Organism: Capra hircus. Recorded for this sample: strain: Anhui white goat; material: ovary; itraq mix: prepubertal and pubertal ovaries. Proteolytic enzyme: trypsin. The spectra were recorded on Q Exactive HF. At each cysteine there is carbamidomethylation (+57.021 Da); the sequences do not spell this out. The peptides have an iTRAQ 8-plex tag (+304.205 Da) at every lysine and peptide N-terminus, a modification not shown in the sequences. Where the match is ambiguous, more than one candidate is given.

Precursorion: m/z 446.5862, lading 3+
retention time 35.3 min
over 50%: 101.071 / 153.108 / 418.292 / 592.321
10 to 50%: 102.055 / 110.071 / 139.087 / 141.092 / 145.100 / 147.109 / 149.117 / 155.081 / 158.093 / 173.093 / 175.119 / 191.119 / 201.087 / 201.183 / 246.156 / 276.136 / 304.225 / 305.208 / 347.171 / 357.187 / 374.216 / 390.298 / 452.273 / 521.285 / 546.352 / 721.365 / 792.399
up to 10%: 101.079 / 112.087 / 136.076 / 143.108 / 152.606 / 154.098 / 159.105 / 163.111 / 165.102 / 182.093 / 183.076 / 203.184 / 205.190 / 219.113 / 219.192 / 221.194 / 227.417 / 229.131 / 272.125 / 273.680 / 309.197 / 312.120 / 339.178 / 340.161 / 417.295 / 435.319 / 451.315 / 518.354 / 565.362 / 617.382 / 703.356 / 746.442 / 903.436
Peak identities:
* 101.071 = Q immonium
* 102.055 = E immonium
* 112.087 = R-NH3 immonium
* 158.093 = y1-NH3
* 175.119 = y1
* 229.131 = y2-NH3
* 246.156 = y2
* 272.125 = internal AEA
* 347.171 = internal AFQ
* 357.187 = y3-NH3
* 374.216 = y3
* 390.298 = a1
* 418.292 = b1
* 518.354 = a2
* 521.285 = y4
* 546.352 = b2
* 592.321 = y5
* 617.382 = b3
* 703.356 = y6-H2O
* 721.365 = y6
* 746.442 = b4
* 792.399 = y7
* 903.436 = y8-NH3
Proposed peptide: LQAEAFQAR
Est. probability: 99%
Modified residues: only the fixed ones
Chemical formula: C52[13C]7H96N17[15N]O17
Measured neutral mass: 1336.737 Da
Stretches of unproven order: none